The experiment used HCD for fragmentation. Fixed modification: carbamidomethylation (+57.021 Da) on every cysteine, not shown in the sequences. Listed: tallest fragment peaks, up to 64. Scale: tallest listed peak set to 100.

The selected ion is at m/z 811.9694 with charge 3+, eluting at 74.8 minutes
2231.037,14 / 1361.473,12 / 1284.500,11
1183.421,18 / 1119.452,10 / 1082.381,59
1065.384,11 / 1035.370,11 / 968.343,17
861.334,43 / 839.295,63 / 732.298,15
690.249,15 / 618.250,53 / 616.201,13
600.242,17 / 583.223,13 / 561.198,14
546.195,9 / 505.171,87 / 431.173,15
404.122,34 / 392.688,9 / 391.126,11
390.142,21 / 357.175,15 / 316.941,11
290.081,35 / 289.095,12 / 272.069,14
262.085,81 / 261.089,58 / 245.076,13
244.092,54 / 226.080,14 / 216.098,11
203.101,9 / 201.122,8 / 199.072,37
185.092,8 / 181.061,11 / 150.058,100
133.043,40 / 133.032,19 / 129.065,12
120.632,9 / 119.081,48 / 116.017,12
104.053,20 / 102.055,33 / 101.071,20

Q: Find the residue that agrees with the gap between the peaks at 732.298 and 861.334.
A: That is a gap of 129.036, so it matches glutamate (E) (residue mass 129.043).

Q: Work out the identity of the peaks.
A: 150.058 -> y1, 839.295 -> y6, 968.343 -> y7, 1082.381 -> y8, 1183.421 -> y9, 1284.500 -> y10, 262.085 -> b2, 390.142 -> b3, 505.171 -> b4, 618.250 -> b5, 732.298 -> b6, 861.334 -> b7, 261.089 -> y2-H2O, 583.223 -> y9-H2O^2, 600.242 -> b5-H2O, 185.092 -> internal TT-H2O, 203.101 -> internal TT, 216.098 -> internal TN, 244.092 -> internal QD, 245.076 -> internal ED, 272.069 -> internal EC-H2O, 289.095 -> internal CQ, 290.081 -> internal EC, 357.175 -> internal QDI, 391.126 -> internal CET, 404.122 -> internal CQD, 101.071 -> imm(Q), 102.055 -> imm(E), 104.053 -> imm(M), 133.043 -> imm(C(cam))

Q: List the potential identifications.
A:
#1 TCQDINECETTNECREDEM (confident)